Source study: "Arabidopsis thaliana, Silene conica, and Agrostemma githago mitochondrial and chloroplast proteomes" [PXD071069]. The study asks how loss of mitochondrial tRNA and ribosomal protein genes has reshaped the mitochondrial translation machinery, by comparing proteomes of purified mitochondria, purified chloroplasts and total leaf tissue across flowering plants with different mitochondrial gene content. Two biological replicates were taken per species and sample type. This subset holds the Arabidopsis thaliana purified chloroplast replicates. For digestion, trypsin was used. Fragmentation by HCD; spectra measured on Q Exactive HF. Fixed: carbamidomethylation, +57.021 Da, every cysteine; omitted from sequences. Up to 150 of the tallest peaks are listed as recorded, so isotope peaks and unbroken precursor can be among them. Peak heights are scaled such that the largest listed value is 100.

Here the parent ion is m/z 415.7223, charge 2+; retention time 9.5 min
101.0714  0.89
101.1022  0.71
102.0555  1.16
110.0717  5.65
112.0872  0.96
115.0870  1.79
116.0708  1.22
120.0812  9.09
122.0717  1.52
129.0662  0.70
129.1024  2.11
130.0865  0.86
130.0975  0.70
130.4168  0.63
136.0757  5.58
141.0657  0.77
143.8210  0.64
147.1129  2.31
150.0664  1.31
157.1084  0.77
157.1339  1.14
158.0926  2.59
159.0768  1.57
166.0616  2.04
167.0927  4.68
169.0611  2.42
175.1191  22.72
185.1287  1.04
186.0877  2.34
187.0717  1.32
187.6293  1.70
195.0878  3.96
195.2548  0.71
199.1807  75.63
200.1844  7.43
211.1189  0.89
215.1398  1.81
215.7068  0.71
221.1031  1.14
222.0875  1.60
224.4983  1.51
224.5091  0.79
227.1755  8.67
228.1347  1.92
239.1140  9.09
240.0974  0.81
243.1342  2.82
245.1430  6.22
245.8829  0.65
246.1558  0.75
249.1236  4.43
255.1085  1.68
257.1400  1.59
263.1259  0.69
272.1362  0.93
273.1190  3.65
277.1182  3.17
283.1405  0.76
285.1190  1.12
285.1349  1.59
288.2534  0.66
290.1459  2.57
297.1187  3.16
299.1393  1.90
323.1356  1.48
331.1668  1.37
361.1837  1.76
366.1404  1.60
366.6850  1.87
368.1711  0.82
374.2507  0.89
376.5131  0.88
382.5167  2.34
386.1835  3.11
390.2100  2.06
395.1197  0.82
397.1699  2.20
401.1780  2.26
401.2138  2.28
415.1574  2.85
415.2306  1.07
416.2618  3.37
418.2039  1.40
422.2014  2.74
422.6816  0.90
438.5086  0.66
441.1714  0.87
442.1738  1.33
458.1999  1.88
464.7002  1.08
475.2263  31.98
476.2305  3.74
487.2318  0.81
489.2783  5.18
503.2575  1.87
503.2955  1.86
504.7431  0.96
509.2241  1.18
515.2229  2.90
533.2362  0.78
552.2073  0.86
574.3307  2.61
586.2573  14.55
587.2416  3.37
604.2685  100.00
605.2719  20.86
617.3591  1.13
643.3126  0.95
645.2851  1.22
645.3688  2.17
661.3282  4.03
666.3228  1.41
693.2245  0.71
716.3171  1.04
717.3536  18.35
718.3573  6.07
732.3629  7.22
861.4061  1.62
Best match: LIEGQDR, 0.99
Molecular formula: C34H59N11O13
Monoisotopic mass: 829.4294 Da
Matched intensity: 66%
Cleavages seen: 6 of 6
Measured neutral mass: 829.430 Da
Stretches of unproven order: none
Peak assignments: 175.1191: y1, 290.1459: y2, 418.2039: y3, 475.2263: y4, 604.2685: y5, 717.3536: y6, 227.1755: b2, 157.1084: y1-18, 158.0926: y1-17, 272.1362: y2-18, 273.1190: y2-17, 401.1780: y3-17, 458.1999: y4-17, 586.2573: y5-18, 587.2416: y5-17, 199.1807: a2, 159.0768: int. EG-28, 169.0611: int. EG-18, 186.0877: int. GQ, 187.0717: int. EG, 215.1398: int. IE-28, 243.1342: int. IE, 101.0714: imm. Q, 102.0555: imm. E, 112.0872: imm. R-17, 200.1844: a2 iso1, 476.2305: y4 iso1, 605.2719: y5 iso1, 718.3573: y6 iso1
Further peaks fit a co-eluting peptide: THFEAGDDRAK/3 at m/z 416.20, with 147.1129: y1, 239.1140: b2, 374.2507: y3, 386.1835: b3, 489.2783: y4, 515.2229: b4, 661.3282: y6, 732.3629: y7, 861.4061: y8